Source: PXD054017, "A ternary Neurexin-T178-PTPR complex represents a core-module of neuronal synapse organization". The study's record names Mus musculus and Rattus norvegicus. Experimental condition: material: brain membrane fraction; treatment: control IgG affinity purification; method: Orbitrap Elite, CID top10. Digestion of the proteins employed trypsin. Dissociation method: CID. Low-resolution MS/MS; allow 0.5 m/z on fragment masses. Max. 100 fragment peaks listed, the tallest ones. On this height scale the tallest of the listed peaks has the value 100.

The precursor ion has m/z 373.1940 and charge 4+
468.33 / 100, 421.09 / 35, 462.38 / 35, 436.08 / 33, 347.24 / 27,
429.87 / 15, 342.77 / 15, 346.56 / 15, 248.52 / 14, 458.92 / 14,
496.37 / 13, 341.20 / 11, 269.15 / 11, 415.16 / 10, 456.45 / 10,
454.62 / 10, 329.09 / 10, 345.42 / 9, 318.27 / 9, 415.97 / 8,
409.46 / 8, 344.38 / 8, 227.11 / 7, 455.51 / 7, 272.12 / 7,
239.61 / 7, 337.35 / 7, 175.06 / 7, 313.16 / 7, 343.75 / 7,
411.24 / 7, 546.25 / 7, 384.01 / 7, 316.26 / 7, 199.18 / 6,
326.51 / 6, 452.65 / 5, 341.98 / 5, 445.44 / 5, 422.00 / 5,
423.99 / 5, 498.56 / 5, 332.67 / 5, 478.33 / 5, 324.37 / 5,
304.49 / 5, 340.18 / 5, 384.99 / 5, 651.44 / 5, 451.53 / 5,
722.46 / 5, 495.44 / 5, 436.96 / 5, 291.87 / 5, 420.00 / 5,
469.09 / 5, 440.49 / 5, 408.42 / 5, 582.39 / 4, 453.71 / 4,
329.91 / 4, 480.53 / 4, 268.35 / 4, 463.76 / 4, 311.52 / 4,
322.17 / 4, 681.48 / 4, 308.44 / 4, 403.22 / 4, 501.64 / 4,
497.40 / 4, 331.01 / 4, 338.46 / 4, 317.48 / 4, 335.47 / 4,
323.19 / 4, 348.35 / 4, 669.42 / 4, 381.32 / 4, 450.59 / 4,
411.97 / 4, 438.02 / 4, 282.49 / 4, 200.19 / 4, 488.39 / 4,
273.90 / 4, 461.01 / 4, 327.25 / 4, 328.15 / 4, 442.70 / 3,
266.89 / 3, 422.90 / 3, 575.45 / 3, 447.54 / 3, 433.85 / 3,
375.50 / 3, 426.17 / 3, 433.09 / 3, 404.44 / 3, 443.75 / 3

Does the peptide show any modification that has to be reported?
None to report.

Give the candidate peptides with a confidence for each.
* SPRPGSSVPEHSPR, 99%

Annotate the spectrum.
496.37 y4
722.46 y6
454.62 y8^2
436.08 y12^3
468.33 y13^3
341.20 b3
582.39 b6
669.42 b7
421.09 b4-NH3
248.52 b5^2 or y4^2
422.00 b4-NH3 iso1
497.40 y4 iso1

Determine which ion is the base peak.
The peak at m/z 468.33 is the ion y13^3, which here means the last 13 residues (PRPGSSVPEHSPR), charge 3+.

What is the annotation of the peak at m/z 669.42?
The signal at m/z 669.42 corresponds to b7, namely the first 7 residues (SPRPGSS), charge 1+.

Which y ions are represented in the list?
y4, y6, y8, y12 and y13.

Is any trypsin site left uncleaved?
None were missed.